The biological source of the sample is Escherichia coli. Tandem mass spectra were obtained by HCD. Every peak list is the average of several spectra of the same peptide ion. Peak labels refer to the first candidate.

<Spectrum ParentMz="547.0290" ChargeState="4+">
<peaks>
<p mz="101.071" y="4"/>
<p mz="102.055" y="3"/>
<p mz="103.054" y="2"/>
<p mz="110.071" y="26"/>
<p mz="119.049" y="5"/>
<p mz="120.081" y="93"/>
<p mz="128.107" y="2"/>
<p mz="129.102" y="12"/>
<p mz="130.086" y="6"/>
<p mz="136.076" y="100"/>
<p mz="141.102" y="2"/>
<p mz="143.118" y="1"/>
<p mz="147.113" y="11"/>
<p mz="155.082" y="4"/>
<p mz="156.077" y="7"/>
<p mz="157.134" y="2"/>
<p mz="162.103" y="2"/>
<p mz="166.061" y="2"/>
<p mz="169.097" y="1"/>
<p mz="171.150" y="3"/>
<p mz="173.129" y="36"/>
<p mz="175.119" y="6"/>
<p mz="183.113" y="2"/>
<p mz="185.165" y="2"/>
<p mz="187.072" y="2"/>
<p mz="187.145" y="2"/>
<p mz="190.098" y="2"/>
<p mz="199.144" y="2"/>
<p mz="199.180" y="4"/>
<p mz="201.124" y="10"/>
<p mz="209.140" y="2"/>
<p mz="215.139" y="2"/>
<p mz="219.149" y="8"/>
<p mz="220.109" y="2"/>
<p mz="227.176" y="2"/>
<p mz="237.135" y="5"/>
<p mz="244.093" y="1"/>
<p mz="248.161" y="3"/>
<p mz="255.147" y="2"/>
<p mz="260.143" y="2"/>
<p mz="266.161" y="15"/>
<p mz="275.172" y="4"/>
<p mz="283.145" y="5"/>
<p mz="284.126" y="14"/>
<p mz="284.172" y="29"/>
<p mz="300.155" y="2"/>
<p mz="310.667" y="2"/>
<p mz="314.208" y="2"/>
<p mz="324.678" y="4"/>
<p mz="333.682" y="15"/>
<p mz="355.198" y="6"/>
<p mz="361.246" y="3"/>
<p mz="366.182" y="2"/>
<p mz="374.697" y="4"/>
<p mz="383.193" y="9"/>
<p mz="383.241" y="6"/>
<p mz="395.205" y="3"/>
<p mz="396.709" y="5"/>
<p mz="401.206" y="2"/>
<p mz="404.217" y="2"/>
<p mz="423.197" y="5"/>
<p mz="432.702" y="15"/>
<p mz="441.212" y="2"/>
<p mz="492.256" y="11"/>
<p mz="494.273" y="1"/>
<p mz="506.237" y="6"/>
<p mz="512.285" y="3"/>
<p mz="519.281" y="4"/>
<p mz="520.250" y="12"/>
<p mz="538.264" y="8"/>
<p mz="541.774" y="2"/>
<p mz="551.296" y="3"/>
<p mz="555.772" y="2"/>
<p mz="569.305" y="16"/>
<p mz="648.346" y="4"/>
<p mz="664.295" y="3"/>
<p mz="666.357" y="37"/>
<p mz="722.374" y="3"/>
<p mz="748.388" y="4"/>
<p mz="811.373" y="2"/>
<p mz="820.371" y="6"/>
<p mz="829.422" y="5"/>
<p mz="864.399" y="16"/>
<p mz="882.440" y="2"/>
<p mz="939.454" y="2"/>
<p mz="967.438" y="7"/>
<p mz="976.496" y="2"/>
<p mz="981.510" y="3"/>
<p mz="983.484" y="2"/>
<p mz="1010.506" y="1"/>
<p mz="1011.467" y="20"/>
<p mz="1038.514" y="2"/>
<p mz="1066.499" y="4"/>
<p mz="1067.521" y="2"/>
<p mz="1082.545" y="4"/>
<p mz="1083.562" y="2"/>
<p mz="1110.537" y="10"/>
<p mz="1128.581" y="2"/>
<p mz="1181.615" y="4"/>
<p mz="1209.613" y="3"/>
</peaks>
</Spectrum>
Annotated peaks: 102.055 [E immonium], 110.071 [H immonium], 120.081 [F immonium], 129.102 [y1-18], 130.086 [y1-17], 136.076 [Y immonium], 147.113 [y1], 155.082 [internal PG], 171.150 [internal VV-28], 173.129 [a2], 183.113 [b2-18], 187.072 [internal GE], 199.144 [internal VV], 199.180 [internal IL-28], 201.124 [b2], 209.140 [internal VH-28], 227.176 [internal IL], 237.135 [internal VH], 266.161 [y2-18], 284.126 [internal PGE], 284.172 [y2], 314.208 [b3], 324.678 [y6-18^2], 333.682 [y6^2], 366.182 [internal EVH], 383.193 [internal PGEV], 383.241 [y3], 423.197 [internal GEVH], 494.273 [y4-18], 512.285 [y4], 520.250 [internal PGEVH], 551.296 [y5-18], 569.305 [y5], 648.346 [y6-18], 666.357 [y6], 829.422 [y7], 976.496 [y8], 1082.545 [a10], 1083.562 [a10 13C], 1110.537 [b10], 1181.615 [a11], 1209.613 [b11]
First choice: TVILNEGDFVVFYPGEVHK with a sodium ion in place of a proton (+21.982 Da) (unlocalised) (0.99)
Taxon: Escherichia coli